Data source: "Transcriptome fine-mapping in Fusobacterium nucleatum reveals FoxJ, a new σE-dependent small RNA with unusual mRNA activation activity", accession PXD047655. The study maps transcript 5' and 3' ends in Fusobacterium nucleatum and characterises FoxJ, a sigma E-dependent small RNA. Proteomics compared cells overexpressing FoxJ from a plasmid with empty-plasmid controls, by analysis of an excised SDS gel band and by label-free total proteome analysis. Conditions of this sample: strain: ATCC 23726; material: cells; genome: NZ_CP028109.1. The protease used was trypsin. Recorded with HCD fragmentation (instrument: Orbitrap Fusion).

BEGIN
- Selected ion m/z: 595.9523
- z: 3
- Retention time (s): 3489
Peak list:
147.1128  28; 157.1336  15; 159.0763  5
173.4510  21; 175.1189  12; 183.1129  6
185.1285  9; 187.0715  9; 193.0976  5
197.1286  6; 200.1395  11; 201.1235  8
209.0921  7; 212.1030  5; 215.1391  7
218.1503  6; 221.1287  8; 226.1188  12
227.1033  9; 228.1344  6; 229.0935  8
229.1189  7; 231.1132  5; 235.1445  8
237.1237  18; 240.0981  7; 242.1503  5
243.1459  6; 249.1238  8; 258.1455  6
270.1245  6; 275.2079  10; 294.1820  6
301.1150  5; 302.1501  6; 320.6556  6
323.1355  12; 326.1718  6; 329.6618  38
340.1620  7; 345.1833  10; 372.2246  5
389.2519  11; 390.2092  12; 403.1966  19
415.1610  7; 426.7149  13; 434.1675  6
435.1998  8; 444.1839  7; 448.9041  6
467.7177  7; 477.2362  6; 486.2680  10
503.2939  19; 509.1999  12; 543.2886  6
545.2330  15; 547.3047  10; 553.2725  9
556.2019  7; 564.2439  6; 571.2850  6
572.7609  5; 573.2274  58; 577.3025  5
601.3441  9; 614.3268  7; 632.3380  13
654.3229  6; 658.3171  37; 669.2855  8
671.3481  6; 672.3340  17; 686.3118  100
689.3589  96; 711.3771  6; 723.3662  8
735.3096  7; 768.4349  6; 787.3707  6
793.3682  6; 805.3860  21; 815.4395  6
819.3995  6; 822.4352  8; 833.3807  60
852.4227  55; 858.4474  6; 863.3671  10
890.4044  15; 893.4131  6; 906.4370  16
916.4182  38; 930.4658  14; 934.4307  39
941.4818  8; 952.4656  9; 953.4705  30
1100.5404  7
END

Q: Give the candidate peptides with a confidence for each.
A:
- N(+0.98)GDREIFTYGENNKK, 95%

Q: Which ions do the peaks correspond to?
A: 147.11 -> y1, 159.08 -> internal GE-CO, 187.07 -> internal GE, 221.13 -> internal FT-CO, 229.09 -> internal NN, 231.11 -> internal FT-H2O, 243.15 -> internal NK, 249.12 -> internal FT, 275.21 -> y2, 301.12 -> internal GEN, 345.18 -> y6²⁺, 372.22 -> y3-NH3, 389.25 -> y3, 415.16 -> internal GENN, 426.71 -> y7²⁺, 444.18 -> b4, 467.72 -> b8²⁺, 477.24 -> y8²⁺, 486.27 -> y4-NH3, 503.29 -> y4, 545.23 -> a5, 556.20 -> b5-NH3, 573.23 -> b5, 614.33 -> y5-H2O, 632.34 -> y5, 658.32 -> a6, 669.29 -> b6-NH3, 671.35 -> y6-H2O, 672.33 -> y6-NH3, 686.31 -> b6, 689.36 -> y6, 805.39 -> a7, 833.38 -> b7, 852.42 -> y7, 906.44 -> a8, 916.42 -> b8-H2O, 934.43 -> b8, 953.47 -> y8, 1100.54 -> y9